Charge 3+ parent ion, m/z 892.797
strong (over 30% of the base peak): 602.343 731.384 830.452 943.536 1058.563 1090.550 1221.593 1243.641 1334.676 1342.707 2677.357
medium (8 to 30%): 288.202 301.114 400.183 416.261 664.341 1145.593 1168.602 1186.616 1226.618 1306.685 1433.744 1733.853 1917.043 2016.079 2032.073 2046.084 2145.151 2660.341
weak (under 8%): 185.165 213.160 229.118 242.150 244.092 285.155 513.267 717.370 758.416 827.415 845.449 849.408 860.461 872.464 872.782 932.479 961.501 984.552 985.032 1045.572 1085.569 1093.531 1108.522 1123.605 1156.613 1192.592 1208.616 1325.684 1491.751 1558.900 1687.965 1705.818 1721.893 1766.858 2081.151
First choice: LQVEH(+57.02)PVTEMIVGQDLVEWQIR - toss-up / LQVE(+57.02)HPVTEMIVGQDLVEWQIR - long shot
Localization is not certain.
Labelled peaks, taking the likeliest candidate:
185.165: IV-CO internal
213.160: IV internal
229.118: VE internal
242.150: b2+
244.092: QD internal
285.155: VGQ internal
288.202: y2+
301.114: GQD internal
400.183: VGQD internal
416.261: y3+
602.343: y4+
664.341: b5+
717.370: b12++
731.384: y5+
830.452: y6+
860.461: b7+
943.536: y7+
961.501: b8+
1058.563: y8+
1090.550: b9+
1186.616: y9+
1221.593: b10+
1226.618: y10-NH3+
1243.641: y10+
1306.685: a11+
1325.684: y11-NH3+
1334.676: b11+
1342.707: y11+
1433.744: b12+
1733.853: b15+

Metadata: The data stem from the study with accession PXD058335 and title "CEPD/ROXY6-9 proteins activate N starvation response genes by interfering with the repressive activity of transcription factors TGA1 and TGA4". The sample was prepared from Arabidopsis thaliana. Experimental condition: strain: Col-0; material: root; treatment: biotin 150 µM, 1 h; extract: streptavidin pull-down of biotinylated proteins. Protease: trypsin. What were the spectra measured on? Q Exactive HF. Where isotope peaks gave a fragment's charge, it was converted to its singly charged m/z.